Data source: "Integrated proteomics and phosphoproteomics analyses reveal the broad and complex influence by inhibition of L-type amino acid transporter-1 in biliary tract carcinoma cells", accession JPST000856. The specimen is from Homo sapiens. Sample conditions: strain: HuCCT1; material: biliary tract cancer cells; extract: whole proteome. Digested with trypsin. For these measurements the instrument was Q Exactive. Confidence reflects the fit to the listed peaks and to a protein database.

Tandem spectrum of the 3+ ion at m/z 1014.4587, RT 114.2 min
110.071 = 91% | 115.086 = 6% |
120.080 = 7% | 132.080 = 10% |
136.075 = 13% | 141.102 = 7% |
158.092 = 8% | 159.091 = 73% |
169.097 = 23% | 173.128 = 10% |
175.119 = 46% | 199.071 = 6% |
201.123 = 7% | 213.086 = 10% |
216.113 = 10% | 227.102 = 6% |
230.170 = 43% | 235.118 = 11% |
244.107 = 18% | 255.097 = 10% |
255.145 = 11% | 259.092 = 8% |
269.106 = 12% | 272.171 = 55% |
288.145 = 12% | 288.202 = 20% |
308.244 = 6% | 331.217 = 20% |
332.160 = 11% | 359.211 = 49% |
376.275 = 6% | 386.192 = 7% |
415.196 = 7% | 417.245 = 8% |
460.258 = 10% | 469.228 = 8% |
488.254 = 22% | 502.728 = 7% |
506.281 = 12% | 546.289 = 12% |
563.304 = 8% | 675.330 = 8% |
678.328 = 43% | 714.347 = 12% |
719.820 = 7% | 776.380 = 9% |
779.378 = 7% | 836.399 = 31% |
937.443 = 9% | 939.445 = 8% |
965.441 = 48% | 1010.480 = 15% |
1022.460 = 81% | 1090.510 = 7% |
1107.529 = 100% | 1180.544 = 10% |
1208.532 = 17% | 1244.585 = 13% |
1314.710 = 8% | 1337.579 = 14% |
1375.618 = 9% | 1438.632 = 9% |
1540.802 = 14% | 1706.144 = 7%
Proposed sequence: (tmt)-EFGDTGEGWETVEMHPAYTEEELR 99%
Elemental formula: C130[13C]4H194N31[15N]O47S; Precursor error: -1.9 ppm; Share of listed intensity explained: 79%; Bond coverage: 22 of 23; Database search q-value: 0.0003; Source protein: Nucleobindin-1 (NUCB1, Q02818); Protein's organism: Homo sapiens; Neutral mass: 3040.354 Da; Order not shown by the fragments: V12-E13
Labelled peaks: Imm-H 110.07; Imm-F 120.08; Imm-Y 136.08; int(PA-28) 141.10; y1-17 158.09; Imm-W 159.09; int(PA) 169.10; int(TV-28) 173.13; y1 175.12; int(TV) 201.12; int(GW-28) 216.11; tag ion 230.17; int(HP) 235.12; int(GW) 244.11; int(EE) 259.09; int(MH) 269.11; y2 288.20; a1 331.22; int(PAY) 332.16; b1 359.21; y3 417.25; b2 506.28; y4 546.29; b3 563.30; y5 675.33; b4 678.33; y6 776.38; b5 779.38; b6 836.40; a7 937.44; y7 939.45; b7 965.44; y8 1010.48; b8 1022.46; y9-17 1090.51; y9 1107.53; a9 1180.54; b9 1208.53; y10 1244.59; b10 1337.58; y11 1375.62; b11 1438.63